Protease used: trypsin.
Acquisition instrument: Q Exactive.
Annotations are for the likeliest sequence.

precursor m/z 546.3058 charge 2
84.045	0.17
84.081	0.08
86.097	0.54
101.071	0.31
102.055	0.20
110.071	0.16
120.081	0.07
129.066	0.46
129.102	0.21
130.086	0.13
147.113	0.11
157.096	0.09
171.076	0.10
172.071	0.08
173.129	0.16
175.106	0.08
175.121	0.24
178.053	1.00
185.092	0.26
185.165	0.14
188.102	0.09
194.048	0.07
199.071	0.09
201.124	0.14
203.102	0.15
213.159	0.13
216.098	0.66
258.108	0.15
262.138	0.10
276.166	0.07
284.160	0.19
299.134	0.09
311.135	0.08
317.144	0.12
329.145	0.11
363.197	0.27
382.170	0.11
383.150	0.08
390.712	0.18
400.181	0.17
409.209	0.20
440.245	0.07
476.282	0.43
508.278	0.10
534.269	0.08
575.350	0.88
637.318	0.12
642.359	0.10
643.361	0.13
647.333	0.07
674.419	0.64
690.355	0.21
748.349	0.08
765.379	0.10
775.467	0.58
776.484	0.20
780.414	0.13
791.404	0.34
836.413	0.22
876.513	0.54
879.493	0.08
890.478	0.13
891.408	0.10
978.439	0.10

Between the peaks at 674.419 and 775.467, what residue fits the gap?
The residue mass of threonine (T) is 101.048, which matches the gap of 101.048.

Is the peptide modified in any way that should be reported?
Modifications to report: none.

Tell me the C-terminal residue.
That is arginine (R).

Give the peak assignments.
{"175.121": "y1 +R", "276.166": "y2 +T", "363.197": "y3 +S", "476.282": "y4 +L", "575.350": "y5 +V", "674.419": "y6 +V", "775.467": "y7 +T", "876.513": "y8 +T", "216.098": "b2 +TN", "317.144": "b3 +T", "199.071": "b2-NH3", "299.134": "b3-H2O", "400.181": "b4-H2O", "188.102": "a2", "173.129": "internal TV-CO", "175.106": "internal TT-CO", "185.092": "internal TT-H2O", "185.165": "internal VL-CO", "201.124": "internal TV", "203.102": "internal TT", "213.159": "internal VL", "86.097": "imm. L/I"}

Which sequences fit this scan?
TNTTVVLSTR - 0.99
Likely also present: GAEAQEVFDK/2 at m/z 547.26, with b2 129.066, y1 147.113, b3 258.108, y2 262.138, b4 329.145, y3 409.209, y4 508.278, y5 637.318, y6 765.379, y7 836.413